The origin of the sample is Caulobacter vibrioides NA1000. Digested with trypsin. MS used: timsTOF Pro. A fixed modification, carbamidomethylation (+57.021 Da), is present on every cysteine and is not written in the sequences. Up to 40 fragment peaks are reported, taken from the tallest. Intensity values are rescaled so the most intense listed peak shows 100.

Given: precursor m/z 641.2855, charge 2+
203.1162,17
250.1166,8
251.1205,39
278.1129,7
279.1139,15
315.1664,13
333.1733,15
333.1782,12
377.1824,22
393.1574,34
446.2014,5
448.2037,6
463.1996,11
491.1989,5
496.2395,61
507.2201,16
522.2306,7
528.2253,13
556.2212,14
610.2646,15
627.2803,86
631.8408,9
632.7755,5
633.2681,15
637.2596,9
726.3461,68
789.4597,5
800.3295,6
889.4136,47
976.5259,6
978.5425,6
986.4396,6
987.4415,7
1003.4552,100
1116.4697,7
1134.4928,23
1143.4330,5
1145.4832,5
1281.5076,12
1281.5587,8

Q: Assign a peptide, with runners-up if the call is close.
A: FMNYVMYEGK
How sure: very high
Runners-up: none

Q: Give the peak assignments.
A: [(333.1782, "y3"), (496.2395, "y4"), (627.2803, "y5"), (726.3461, "y6"), (889.4136, "y7"), (1003.4552, "y8"), (1134.4928, "y9"), (279.1139, "b2"), (393.1574, "b3"), (556.2212, "b4"), (315.1664, "y3-H2O"), (986.4396, "y8-NH3"), (1116.4697, "y9-H2O"), (251.1205, "a2"), (528.2253, "a4"), (632.7755, "prec-NH3++"), (1281.5587, "prec"), (250.1166, "internal NY-CO"), (278.1129, "internal NY"), (377.1824, "internal NYV"), (987.4415, "y8-NH3 M+1")]

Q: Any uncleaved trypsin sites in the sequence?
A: The peptide contains none.

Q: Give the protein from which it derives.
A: Small ribosomal subunit protein uS7 (rpsG, B8H415), residues 26 to 35.

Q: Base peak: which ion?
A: m/z 1003.4552 corresponds to y8, i.e. the last 8 residues (NYVMYEGK), charge 1+.